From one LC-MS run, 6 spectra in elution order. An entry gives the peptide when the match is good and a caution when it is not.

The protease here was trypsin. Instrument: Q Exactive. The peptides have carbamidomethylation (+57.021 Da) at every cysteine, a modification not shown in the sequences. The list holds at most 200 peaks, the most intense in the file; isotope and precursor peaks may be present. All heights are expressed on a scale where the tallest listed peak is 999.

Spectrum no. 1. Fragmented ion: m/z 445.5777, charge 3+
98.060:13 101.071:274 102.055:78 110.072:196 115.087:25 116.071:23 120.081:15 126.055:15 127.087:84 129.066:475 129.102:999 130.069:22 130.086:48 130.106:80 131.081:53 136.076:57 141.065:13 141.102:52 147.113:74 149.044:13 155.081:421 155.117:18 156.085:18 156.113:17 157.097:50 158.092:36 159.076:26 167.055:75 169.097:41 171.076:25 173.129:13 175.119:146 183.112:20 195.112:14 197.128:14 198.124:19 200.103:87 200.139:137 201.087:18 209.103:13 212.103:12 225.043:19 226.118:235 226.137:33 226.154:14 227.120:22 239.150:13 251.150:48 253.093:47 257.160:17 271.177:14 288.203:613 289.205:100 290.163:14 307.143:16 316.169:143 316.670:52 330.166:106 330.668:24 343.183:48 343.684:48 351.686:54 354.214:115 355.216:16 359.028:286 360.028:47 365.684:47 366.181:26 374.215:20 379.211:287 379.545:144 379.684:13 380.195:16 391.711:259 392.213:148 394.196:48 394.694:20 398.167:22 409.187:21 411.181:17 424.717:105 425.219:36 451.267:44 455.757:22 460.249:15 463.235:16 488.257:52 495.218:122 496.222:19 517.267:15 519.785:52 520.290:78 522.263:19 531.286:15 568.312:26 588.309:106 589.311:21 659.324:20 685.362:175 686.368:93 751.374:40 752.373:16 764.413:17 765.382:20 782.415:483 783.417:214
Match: unknown

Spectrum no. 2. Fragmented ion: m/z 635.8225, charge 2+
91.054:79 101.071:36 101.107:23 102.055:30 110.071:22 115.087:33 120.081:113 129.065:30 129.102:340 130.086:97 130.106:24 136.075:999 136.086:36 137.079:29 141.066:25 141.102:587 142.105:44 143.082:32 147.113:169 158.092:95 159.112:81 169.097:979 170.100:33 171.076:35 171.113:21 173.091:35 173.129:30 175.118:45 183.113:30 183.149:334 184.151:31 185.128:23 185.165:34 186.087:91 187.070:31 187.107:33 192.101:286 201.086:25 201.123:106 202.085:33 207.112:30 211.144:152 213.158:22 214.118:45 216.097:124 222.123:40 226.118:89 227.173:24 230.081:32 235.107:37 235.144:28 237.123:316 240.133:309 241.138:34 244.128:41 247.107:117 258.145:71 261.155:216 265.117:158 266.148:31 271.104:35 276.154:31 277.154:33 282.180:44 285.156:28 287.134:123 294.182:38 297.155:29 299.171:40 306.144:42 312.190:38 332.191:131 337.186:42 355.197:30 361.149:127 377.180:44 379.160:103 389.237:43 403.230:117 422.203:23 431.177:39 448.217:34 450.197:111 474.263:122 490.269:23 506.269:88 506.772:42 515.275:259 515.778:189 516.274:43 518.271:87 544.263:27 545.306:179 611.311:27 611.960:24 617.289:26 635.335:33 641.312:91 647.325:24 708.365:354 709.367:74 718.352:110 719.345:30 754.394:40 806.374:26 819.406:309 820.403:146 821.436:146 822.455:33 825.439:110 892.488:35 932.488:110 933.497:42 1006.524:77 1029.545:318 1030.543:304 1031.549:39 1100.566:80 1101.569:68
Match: IFSTNSFALDR
Estimated confidence: very low, 35%
Competing matches: anything else (medium, 65%)
Peak assignments:
175.118  y1
403.230  y3
474.263  y4
708.365  y6
261.155  b2
158.092  y1-NH3
120.081  imm. F
709.367  y6 isotope
Likely interfering peptide: APAPLTAEEIEK, charge 2, m/z 634.84; its peaks: y1 147.113, b2 169.097, b3 240.133, y2 276.154, b4 337.186, y3 389.237, y5 647.325, y7 819.406, y8 932.488, y9 1029.545

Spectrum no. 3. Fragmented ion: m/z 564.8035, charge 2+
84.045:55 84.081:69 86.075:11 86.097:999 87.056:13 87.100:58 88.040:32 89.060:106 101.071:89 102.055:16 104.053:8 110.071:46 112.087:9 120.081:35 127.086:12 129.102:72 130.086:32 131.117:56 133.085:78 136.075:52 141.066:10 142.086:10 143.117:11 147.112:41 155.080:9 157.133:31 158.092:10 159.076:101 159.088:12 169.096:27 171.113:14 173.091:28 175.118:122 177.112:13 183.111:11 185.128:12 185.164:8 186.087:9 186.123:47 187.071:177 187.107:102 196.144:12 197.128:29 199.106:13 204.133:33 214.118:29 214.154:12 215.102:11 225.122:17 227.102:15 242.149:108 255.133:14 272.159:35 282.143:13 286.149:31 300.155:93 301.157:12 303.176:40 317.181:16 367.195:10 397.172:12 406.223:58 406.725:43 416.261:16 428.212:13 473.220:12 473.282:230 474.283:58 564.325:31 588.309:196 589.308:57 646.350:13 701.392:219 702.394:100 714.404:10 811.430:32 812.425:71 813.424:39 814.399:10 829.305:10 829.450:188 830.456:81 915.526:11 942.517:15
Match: DLAQLVQEGR
Estimated confidence: low, 45%
Competing matches: anything else (low, 55%)
Peak assignments:
175.118  y1
588.309  y5
701.392  y6
829.450  y7
300.155  b3
428.212  b4
158.092  y1-NH3
812.425  y7-NH3
406.223  y7-H2O++
282.143  b3-H2O
88.040  a1
272.159  a3
157.133  LA-CO internal
159.076  EG-CO internal
185.128  LA internal
187.071  EG internal
214.154  QL-CO internal
242.149  QL internal
84.045  imm. E-H2O
86.097  imm. L/I
101.071  imm. Q
102.055  imm. E
112.087  imm. R-NH3
87.100  imm. L/I isotope
301.157  b3 isotope
406.725  y7-H2O++ isotope
589.308  y5 isotope
702.394  y6 isotope
813.424  y7-NH3 isotope
830.456  y7 isotope

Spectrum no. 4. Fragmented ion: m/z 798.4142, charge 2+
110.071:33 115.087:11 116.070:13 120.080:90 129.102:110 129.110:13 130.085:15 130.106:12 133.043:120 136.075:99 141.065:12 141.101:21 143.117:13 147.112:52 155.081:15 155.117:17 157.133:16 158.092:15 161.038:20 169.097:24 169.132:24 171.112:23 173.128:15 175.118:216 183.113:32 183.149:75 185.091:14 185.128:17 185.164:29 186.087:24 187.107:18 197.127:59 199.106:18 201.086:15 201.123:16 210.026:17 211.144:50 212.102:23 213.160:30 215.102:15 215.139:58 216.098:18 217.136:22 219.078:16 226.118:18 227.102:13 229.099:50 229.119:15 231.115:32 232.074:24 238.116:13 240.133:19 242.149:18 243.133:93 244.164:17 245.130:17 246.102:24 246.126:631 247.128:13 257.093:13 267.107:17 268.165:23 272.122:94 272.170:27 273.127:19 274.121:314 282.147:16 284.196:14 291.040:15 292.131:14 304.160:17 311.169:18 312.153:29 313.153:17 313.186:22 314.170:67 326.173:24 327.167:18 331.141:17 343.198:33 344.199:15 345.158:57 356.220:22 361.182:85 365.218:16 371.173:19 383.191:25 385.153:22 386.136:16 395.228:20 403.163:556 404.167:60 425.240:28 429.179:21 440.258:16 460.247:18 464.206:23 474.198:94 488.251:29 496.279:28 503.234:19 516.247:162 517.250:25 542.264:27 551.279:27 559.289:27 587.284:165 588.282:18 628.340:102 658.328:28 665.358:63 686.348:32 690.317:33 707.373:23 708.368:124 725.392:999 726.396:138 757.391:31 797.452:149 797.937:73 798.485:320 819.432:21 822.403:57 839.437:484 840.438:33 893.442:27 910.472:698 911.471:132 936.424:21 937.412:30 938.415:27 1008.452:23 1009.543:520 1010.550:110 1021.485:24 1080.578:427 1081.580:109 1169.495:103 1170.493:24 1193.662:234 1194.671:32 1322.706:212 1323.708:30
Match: none found

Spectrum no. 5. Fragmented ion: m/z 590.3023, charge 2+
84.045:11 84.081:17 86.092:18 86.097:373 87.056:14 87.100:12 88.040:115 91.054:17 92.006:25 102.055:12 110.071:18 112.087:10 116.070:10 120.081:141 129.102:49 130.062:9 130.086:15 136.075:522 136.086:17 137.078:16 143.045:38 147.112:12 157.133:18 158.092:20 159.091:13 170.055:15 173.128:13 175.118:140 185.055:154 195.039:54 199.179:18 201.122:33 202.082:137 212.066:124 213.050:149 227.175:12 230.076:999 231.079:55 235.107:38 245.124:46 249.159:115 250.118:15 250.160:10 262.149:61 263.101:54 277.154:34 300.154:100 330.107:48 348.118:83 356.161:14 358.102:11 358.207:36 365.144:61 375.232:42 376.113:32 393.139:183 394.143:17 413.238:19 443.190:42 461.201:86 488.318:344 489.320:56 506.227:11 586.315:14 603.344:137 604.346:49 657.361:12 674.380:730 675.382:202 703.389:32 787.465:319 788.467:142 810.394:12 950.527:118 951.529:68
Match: no reliable match

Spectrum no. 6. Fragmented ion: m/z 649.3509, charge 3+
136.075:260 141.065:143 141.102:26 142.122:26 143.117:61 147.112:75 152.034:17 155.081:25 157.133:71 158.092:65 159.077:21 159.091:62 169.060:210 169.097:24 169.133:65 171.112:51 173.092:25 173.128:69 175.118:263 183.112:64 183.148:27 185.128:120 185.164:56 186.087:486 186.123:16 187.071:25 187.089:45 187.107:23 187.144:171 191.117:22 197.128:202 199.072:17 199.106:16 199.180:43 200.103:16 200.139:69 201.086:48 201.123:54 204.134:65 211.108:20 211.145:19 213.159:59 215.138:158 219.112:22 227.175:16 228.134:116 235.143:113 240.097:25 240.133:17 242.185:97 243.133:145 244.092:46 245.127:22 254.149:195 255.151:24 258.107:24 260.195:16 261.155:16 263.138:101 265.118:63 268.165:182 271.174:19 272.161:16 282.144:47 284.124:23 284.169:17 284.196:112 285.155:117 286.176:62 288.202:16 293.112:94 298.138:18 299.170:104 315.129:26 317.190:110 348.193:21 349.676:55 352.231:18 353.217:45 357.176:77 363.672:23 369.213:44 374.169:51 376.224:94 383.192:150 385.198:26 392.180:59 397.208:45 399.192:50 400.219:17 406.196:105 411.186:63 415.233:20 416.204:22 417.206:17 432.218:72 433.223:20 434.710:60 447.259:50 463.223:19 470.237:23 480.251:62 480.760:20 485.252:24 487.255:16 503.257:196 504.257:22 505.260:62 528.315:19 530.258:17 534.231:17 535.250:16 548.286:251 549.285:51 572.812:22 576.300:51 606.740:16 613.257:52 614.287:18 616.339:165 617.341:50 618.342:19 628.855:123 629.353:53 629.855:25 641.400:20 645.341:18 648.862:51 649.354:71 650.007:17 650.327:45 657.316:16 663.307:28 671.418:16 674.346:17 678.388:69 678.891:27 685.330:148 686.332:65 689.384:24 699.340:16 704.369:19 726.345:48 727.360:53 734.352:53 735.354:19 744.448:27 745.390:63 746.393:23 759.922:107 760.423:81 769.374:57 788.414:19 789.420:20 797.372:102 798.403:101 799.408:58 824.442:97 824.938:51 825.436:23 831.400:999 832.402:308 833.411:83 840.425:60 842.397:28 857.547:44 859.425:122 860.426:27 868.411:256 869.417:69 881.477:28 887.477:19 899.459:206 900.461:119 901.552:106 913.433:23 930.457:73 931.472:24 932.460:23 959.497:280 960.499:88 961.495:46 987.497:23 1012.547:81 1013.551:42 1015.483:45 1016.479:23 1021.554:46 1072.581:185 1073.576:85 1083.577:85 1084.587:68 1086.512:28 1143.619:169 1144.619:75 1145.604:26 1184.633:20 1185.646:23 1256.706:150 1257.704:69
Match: IGIFQDLAERLKEEER
Estimated confidence: fairly high, 85%
Competing matches: anything else (very low, 15%)
Monoisotopic mass: 1945.0269 Da
Peak assignments:
175.118  y1
171.112  b2
284.196  b3
674.346  b6
987.497  b9
1143.619  b10
1256.706  b11
628.855  b11++
158.092  y1-NH3
657.316  b6-NH3
143.117  a2
629.353  b11++ isotope
629.855  b11++ 2nd isotope
1144.619  b10 isotope
1257.704  b11 isotope